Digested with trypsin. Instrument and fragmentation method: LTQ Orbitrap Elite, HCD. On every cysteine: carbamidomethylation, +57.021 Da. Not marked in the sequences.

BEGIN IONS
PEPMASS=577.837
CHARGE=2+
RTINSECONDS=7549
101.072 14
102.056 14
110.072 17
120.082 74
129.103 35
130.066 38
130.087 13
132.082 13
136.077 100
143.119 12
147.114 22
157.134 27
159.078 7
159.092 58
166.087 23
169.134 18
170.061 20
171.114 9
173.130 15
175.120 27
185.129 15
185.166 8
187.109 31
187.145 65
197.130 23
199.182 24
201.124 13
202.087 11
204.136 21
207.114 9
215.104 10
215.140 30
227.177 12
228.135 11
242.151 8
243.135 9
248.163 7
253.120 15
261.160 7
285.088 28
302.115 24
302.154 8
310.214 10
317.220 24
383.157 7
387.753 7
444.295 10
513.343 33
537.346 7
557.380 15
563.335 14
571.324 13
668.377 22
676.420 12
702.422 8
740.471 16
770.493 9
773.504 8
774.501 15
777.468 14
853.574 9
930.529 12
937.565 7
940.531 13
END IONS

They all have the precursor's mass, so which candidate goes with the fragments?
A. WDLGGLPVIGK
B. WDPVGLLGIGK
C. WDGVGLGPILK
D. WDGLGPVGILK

WDLGGLPVIGK (A).

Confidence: firm
Explained peaks: 129.103 (y1-H2O), 130.087 (y1-NH3), 147.114 (y1), 159.092 (imm W), 187.109 (y2-NH3), 204.136 (y2), 302.115 (b2), 317.220 (y3), 513.343 (y5), 740.471 (y8)